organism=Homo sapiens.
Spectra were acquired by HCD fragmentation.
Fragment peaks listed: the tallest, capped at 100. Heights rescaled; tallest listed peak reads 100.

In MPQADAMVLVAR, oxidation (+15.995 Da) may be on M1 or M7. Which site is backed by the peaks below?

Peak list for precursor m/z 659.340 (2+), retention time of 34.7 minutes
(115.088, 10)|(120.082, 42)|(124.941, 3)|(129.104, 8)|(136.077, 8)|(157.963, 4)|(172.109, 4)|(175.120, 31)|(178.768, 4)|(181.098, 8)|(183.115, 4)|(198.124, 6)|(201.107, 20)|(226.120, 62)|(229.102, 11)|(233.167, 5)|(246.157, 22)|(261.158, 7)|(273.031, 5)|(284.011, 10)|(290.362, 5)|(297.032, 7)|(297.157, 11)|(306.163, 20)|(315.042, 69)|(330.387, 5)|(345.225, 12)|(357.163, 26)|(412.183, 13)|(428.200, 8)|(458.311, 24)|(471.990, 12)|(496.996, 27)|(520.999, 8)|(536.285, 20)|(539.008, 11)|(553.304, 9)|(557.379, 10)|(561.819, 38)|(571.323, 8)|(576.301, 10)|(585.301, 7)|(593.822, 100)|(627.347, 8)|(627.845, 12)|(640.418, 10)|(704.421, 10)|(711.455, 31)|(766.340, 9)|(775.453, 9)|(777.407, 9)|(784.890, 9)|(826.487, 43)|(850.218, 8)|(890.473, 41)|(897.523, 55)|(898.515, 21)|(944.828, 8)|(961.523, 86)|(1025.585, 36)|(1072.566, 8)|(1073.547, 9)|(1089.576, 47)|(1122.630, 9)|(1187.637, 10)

With the modification on M7 there is a fit to y11^2 at 593.822, y9 at 961.523 and y10 at 1089.576; with it on M1 there is not. Position of the modification: M7. Written out: MPQADAM[Oxidation]VLVAR.

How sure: 99%
Fragment matches:
m/z 175.12: y1
m/z 246.16: y2
m/z 345.23: y3
m/z 458.31: y4
m/z 557.38: y5
m/z 704.42: y6
m/z 775.45: y7
m/z 890.47: y8
m/z 961.52: y9
m/z 1089.58: y10
m/z 593.82: y11^2
m/z 229.10: b2
m/z 357.16: b3
m/z 428.20: b4
m/z 640.42: y6-CH4SO
m/z 711.46: y7-CH4SO
m/z 826.49: y8-CH4SO
m/z 897.52: y9-CH4SO
m/z 1025.59: y10-CH4SO
m/z 1072.57: y10-NH3
m/z 536.29: y10-H2O^2
m/z 1122.63: y11-CH4SO
m/z 561.82: y11-CH4SO^2
m/z 585.30: y11-NH3^2
m/z 201.11: a2
m/z 198.12: int PQ-CO
m/z 226.12: int PQ
m/z 297.16: int PQA
m/z 412.18: int PQAD